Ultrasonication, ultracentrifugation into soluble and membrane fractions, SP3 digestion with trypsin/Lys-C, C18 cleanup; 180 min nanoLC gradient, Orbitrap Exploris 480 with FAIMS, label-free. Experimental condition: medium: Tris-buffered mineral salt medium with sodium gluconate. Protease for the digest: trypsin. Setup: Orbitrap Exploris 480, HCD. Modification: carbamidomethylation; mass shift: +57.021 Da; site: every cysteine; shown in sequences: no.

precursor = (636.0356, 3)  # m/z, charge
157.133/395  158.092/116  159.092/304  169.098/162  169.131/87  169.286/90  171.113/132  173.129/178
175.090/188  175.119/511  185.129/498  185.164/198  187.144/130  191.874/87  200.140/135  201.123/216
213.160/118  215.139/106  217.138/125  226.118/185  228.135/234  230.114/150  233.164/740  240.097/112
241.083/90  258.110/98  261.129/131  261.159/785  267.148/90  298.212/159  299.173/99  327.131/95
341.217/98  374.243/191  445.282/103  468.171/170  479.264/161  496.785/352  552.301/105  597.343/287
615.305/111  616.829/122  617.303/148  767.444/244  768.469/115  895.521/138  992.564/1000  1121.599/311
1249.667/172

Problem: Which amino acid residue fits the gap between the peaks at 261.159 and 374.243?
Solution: The step is 113.084; leucine or isoleucine (L/I) has residue mass 113.084 and matches it.

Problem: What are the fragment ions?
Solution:
mz,ion
992.56,y9
261.16,b2
233.16,a2
175.12,y1
185.13,internal LA
157.13,internal LA-CO
496.79,y9++
1121.60,y10
597.34,y5
767.44,y7
228.14,internal VQ
185.16,internal IV-CO
374.24,b3
226.12,internal PQ
1249.67,y11
479.26,y4-NH3
298.21,internal LAI
230.11,internal QE-CO
895.52,y8
200.14,internal VQ-CO
171.11,internal GI
187.14,internal IT-CO
616.83,y11-NH3++
213.16,internal IV
158.09,y1-NH3
768.47,b7-NH3
240.10,internal QE-H2O
215.14,internal IT
552.30,y10-H2O++
445.28,b4
299.17,y5++
341.22,internal IVQ
258.11,internal QE

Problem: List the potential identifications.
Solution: LFLAIVQEPQGITHALR, confident, 99%

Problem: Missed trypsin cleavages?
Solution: Missed cleavages: none.